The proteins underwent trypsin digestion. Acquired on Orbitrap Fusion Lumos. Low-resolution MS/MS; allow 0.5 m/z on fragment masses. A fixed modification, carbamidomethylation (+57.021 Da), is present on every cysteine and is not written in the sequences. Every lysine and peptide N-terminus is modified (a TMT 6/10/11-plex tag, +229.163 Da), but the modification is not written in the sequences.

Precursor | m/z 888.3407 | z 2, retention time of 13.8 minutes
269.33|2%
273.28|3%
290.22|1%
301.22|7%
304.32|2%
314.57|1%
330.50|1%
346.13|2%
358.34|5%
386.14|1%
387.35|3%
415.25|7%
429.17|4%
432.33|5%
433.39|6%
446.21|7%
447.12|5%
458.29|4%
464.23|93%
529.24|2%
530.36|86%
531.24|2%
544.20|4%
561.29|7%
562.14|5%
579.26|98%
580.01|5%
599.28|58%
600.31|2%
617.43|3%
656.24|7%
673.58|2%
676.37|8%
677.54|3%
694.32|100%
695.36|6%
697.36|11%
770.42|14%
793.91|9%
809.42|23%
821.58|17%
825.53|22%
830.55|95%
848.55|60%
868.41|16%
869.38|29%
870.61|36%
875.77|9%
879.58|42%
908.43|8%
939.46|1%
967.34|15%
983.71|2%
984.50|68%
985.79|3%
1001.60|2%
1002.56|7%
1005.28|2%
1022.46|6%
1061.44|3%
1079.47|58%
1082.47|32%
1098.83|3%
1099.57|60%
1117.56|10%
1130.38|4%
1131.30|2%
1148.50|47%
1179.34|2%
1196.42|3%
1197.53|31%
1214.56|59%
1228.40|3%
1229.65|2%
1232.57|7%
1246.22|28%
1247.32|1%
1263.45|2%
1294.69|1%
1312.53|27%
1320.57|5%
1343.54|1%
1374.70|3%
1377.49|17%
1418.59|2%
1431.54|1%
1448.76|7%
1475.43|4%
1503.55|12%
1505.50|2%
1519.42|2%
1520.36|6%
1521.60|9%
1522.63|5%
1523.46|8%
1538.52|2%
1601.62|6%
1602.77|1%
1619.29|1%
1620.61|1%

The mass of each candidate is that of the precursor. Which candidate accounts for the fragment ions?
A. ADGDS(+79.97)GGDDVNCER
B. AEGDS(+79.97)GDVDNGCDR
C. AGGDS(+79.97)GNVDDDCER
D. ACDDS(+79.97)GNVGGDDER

Answer: C
Counting the matched b and y ions gives 10 for A, 5 for B, 22 for C and 5 for D.

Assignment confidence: 99%
Peaks accounted for:
273.28: a1
301.22: b1
304.32: y2
358.34: b2
387.35: a3
415.25: b3
446.21: y3-H2O
464.23: y3
530.36: b4
531.24: b4 iso1
561.29: y4-H2O
579.26: y4
599.28: b5-H3PO4
600.31: b5-H3PO4 iso1
656.24: b6-H3PO4
676.37: y5-H2O
677.54: y5-H2O iso1
694.32: y5
695.36: y5 iso1
697.36: b5
770.42: b7-H3PO4
809.42: y6
868.41: b7
869.38: b8-H3PO4
879.58: precursor-H2O^2+
908.43: y7
967.34: b8
984.50: b9-H3PO4
1022.46: y8
1061.44: y9-H2O
1079.47: y9
1082.47: b9
1099.57: b10-H3PO4
1148.50: y10-H3PO4
1197.53: b10
1214.56: b11-H3PO4
1228.40: y10-H2O
1263.45: y11-H3PO4
1312.53: b11
1320.57: y12-H3PO4
1374.70: b12-H3PO4
1377.49: y13-H3PO4
1418.59: y12
1475.43: y13
1503.55: b13-H3PO4
1601.62: b13
1602.77: b13 iso1